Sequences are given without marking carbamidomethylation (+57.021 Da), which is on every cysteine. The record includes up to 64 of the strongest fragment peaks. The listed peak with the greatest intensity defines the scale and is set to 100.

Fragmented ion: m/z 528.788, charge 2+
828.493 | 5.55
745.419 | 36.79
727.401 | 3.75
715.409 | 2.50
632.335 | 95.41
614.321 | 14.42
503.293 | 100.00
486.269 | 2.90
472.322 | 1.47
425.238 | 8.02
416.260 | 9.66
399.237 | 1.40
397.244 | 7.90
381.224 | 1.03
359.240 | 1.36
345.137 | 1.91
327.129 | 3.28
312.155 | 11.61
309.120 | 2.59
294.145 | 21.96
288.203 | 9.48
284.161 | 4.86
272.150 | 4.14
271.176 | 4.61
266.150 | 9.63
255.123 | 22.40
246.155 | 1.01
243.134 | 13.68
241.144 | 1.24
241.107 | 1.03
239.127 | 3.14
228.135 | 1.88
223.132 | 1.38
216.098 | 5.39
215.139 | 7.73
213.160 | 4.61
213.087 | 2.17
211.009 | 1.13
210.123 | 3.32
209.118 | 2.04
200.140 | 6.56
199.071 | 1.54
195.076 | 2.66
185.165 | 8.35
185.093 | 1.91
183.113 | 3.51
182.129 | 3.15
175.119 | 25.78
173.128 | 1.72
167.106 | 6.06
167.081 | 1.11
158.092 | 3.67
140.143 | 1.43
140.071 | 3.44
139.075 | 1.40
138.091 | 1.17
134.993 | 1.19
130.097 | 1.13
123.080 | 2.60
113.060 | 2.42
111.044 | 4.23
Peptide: [-17.0265]-QTVLESQLR
Certainty: very high, 99%
Close rivals: n/a
Calculated mass: 1055.5611 Da; From protein: Phycobilisome rod-core linker polypeptide (Synpcc7942_2030, Q31LK9)
Peak labels: 158.092 -> y1-NH3; 175.119 -> y1; 185.093 -> a2; 185.165 -> VL-CO internal; 195.076 -> b2-H2O; 213.087 -> b2; 213.160 -> VL internal; 215.139 -> LE-CO internal; 216.098 -> SQ internal; 243.134 -> LE internal; 271.176 -> y2-NH3; 284.161 -> a3; 288.203 -> y2; 294.145 -> b3-H2O; 312.155 -> b3; 327.129 -> ESQ-H2O internal; 345.137 -> ESQ internal; 397.244 -> a4; 399.237 -> y3-NH3; 416.260 -> y3; 425.238 -> b4; 486.269 -> y4-NH3; 503.293 -> y4; 614.321 -> y5-H2O; 632.335 -> y5; 745.419 -> y6

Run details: organism=Synechococcus elongatus PCC 7942 = FACHB-805. Experimental condition: strain: PCC 7942; material: cells; genotype: sucrose export strain (CscB-SPS); extract: streptavidin-enriched biotinylated proteins; comparison: ManS-APEX2 bait versus parent strain without fusion. The peptides result from digestion with trypsin. Measured on Q Exactive. Where isotope peaks gave a fragment's charge, it was converted to its singly charged m/z.